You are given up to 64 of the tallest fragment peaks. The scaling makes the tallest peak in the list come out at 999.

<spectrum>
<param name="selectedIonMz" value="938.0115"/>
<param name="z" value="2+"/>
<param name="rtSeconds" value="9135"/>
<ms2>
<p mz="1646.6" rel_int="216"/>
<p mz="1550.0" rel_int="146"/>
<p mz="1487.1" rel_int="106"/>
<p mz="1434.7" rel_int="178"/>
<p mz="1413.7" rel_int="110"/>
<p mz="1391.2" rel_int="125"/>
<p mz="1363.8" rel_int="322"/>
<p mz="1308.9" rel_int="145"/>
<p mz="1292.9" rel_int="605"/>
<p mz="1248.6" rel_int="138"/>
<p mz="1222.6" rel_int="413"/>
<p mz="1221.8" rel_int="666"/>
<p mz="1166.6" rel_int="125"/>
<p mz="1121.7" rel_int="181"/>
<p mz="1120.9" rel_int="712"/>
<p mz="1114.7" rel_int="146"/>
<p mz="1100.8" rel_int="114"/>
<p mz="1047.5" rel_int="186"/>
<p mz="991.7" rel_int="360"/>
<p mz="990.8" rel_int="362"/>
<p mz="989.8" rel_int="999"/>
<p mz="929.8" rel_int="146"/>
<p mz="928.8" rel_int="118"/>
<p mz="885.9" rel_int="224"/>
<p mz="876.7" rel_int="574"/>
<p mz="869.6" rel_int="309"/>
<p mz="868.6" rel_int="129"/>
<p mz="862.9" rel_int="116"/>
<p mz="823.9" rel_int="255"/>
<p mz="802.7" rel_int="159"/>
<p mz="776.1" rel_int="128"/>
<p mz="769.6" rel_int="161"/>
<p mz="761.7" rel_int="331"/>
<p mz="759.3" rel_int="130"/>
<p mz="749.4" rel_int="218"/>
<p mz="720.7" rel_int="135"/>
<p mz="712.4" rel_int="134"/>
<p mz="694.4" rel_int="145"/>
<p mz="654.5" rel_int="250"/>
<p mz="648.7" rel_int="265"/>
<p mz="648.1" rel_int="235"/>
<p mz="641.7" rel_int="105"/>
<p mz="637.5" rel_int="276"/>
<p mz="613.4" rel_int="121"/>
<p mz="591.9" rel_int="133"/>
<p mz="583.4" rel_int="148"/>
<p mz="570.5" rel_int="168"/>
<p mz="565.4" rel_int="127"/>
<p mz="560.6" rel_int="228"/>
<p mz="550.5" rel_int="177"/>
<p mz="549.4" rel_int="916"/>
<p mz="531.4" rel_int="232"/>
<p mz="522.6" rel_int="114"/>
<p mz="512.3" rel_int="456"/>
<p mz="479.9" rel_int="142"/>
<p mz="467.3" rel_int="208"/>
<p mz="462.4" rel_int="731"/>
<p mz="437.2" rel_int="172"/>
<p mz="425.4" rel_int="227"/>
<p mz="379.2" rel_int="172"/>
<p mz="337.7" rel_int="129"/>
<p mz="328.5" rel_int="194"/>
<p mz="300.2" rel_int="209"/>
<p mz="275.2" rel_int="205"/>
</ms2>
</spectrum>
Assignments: 989.8 -> y9+, 549.4 -> y5+, 462.4 -> y4+, 1120.9 -> y10+, 1221.8 -> y11+, 1292.9 -> y12+, 876.7 -> y8+, 512.3 -> b5+, 990.8 -> y9+ iso1, 761.7 -> y7+, 1363.8 -> y13+, 869.6 -> b9-NH3+, 637.5 -> b7-NH3+, 648.7 -> y6+, 654.5 -> b7+, 531.4 -> y5-H2O+, 1434.7 -> y14+, 550.5 -> y5+ iso1, 583.4 -> b6+, 1114.7 -> b11+, 1308.9 -> b13-H2O+, 868.6 -> b9-H2O+, 565.4 -> b6-H2O+, 1413.7 -> b14+
Candidates, best first:
  LVNNAAATMIDIVSSVTR, confident
Modifications: none; Elemental formula: C79H139N23O27S; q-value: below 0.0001; Source protein: Methyl-accepting chemotaxis protein IV (tap, P07018)

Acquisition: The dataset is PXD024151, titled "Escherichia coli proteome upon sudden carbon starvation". Taxonomy: Escherichia coli. Proteins were proteolysed with trypsin. MS instrument: LTQ Orbitrap Elite | fragmentation: CID. Fragments were measured at unit resolution, so match them within 0.5 m/z.